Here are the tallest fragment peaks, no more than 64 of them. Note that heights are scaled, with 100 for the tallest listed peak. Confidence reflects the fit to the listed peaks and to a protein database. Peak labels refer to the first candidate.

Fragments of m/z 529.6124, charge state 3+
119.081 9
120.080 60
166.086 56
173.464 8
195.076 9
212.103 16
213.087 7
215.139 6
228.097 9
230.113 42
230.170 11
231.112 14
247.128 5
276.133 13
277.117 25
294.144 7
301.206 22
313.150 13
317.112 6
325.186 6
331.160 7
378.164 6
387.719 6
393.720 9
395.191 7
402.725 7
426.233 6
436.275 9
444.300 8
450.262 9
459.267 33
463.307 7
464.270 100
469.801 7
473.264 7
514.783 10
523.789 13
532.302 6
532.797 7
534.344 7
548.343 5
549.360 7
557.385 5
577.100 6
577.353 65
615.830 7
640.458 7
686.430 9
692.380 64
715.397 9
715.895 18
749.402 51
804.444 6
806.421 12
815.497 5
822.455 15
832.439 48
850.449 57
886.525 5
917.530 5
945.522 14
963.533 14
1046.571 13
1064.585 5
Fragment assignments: 166.086 y1, 294.144 y2, 395.191 y3, 301.206 b1, 464.270 b2, 577.353 b3, 692.380 b4, 749.402 b5, 850.449 b6, 963.533 b7, 1064.585 b8, 276.133 y2-H2O, 277.117 y2-NH3, 378.164 y3-NH3, 832.439 b6-H2O, 945.522 b7-H2O, 1046.571 b8-H2O, 436.275 a2, 549.360 a3, 822.455 a6, 212.103 int(TQ-H2O), 215.139 int(TL), 230.113 int(TQ), 313.150 int(TQT-H2O), 331.160 int(TQT), 120.080 imm(F), 230.170 tag ion
Leading candidate: [TMT6plex]-AYLDGTLTQTQF
P(correct): 0.99
Other contenders: none
PTMs: a TMT 6/10/11-plex tag on the N-terminus
Molecular formula: C69[13C]4H112N15[15N]O23
Calculated monoisotopic mass: 1585.8191 Da
Error: -2.3 ppm
Explained intensity: 71%
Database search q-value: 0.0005
Protein match: Casein kinase II subunit alpha (CTHT_0060510, G0SF20)
Organism: Chaetomium thermophilum
Precursor neutral mass: 1585.815 Da
Stretches of unproven order: none

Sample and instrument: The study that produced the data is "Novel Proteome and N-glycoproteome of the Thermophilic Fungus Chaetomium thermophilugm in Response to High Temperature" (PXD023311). Source organism: Thermochaetoides thermophila. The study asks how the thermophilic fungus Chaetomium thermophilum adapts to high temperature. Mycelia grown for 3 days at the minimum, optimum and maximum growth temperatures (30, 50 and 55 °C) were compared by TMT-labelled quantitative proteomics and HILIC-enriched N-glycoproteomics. Conditions of this sample: strain: CGMCC 3.17990; material: mycelium; medium: CCM medium; time: 3 days growth; temperature: 30, 50 and 55 °C mixed in one TMT set; fraction: 2. Digestion protease: trypsin. Instrument = Q Exactive Plus; fragmentation = HCD.